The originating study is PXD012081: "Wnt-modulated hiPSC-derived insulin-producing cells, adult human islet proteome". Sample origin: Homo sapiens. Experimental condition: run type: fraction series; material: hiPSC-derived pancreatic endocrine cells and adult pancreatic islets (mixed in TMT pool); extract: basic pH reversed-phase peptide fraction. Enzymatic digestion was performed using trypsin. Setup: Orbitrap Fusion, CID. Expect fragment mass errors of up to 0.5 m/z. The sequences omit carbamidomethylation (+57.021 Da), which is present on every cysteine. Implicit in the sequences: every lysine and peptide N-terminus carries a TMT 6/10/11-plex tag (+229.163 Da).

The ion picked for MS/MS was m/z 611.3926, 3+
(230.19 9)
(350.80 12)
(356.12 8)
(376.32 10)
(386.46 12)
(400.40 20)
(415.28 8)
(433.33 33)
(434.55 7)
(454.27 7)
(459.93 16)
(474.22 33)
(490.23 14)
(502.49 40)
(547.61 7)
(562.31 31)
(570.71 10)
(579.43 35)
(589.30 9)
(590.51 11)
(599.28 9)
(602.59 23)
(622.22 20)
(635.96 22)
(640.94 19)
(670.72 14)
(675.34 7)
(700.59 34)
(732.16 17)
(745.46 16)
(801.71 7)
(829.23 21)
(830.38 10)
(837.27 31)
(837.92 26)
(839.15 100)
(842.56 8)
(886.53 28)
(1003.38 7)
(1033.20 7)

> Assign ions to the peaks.
376.32 = y1, 433.33 = y2, 562.31 = y3, 675.34 = y4, 886.53 = y7, 745.46 = y10^2+, 350.80 = b2^2+, 400.40 = b3^2+, 474.22 = b4^2+, 502.49 = b5^2+, 579.43 = b7^2+, 635.96 = b8^2+, 415.28 = y6^2+ or y2-H2O, 570.71 = b7-H2O^2+ or b7-NH3^2+, 700.59 = b2 or b9^2+

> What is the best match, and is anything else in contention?
* IKVFGPGIEGK | very high